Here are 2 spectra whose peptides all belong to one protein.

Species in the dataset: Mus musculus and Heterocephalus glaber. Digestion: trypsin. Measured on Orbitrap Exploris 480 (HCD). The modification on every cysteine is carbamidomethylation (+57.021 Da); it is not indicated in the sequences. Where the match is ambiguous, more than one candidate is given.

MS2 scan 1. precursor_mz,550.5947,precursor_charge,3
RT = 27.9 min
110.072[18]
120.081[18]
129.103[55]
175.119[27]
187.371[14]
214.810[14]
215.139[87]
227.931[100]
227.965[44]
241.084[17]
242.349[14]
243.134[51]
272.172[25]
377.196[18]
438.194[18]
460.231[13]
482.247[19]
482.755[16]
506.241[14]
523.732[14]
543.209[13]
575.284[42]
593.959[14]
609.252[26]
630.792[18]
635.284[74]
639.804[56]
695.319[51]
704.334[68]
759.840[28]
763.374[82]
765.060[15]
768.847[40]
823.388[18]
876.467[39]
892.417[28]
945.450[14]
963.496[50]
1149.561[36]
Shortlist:
  LEEEGQ(+0.98)SLKEEMAR (95%)
Peak annotations: 175.119 [y1]; 215.139 [a2]; 243.134 [b2]; 377.196 [y3]; 482.247 [y8++]; 506.241 [y4]; 575.284 [y10++]; 635.284 [y5]; 639.804 [y11++]; 695.319 [y12-H2O++]; 704.334 [y12++]; 759.840 [y13-H2O++]; 763.374 [y6]; 768.847 [y13++]; 876.467 [y7]; 963.496 [y8]; 1149.561 [y10]

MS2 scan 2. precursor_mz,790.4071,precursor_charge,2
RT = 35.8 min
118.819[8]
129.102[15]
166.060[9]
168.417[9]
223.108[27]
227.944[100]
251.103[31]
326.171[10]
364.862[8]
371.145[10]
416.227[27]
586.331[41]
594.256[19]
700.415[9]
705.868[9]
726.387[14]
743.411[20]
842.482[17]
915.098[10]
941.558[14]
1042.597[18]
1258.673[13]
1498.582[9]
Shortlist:
  SYASETVVR(+0.98)GLGPSR (90%)
Peak annotations: 223.108 [a2]; 251.103 [b2]; 416.227 [y4]; 586.331 [y6]; 726.387 [y7-NH3]; 743.411 [y7]; 842.482 [y8]; 941.558 [y9]; 1042.597 [y10]; 1258.673 [y12]

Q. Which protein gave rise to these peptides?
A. Glial fibrillary acidic protein (Gfap, P03995, Mus musculus).

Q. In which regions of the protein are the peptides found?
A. SYASETVVRGLGPSR (12-26), LEEEGQSLKEEMAR (328-341).

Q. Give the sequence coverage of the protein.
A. The peptides include 29 of the 430 residues of the protein (7%).